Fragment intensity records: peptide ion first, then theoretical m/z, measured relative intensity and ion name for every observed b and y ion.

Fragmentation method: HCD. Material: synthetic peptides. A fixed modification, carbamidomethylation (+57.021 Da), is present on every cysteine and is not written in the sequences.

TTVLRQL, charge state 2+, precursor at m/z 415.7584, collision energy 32
132.102; 7 y1
203.103; 18 b2
260.160; 3 y2
302.171; 1 b3
314.711; 1 y5++
416.262; 34 y3
529.346; 75 y4
571.356; 2 b5
628.414; 100 y5
729.462; 22 y6

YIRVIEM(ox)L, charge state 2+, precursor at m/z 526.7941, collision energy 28
132.102; 29 y1
277.155; 12 b2
279.137; 31 y2
387.729; 23 b6++
408.180; 8 y3
433.256; 13 b3
461.247; 36 b7++
532.324; 9 b4
774.451; 100 b6
776.433; 26 y6
889.518; 5 y7
921.486; 55 b7

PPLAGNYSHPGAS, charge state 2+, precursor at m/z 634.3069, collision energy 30
177.087; 2 y2
195.113; 3 b2
234.108; 2 y3
308.197; 5 b3
331.161; 100 y4
379.234; 7 b4
468.220; 3 y5
469.230; 13 b9++
517.756; 2 b10++
537.254; 1 y11++
546.267; 21 b11++
550.298; 2 b6
555.252; 3 y6
581.786; 27 b12++
585.781; 34 y12++
713.362; 3 b7
718.315; 2 y7
800.394; 7 b8
832.358; 2 y8
889.380; 8 y9
937.453; 53 b9
960.417; 14 y10
1073.501; 7 y11
1170.554; 8 y12

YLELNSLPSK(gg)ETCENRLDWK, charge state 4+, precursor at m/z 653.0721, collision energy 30
147.113; 5 y1
277.155; 13 b2
333.192; 28 y2
406.197; 5 b3
448.219; 2 y3
519.281; 2 b4
592.949; 23 y13+++
611.288; 2 y9++
630.644; 2 y14+++
633.324; 2 b5
675.809; 2 y10++
697.669; 2 y16+++
717.404; 1 y5
720.356; 4 b6
721.356; 2 b17+++
735.364; 1 y17+++
778.378; 2 y18+++
796.878; 3 y11++
833.440; 1 b7
840.394; 9 y12++
888.920; 100 y13++
889.917; 43 b14++
945.462; 7 y14++
946.938; 1 b15++
988.978; 9 y15++
1046.000; 11 y16++
1102.542; 3 y17++
1221.568; 1 y9
1350.611; 1 y10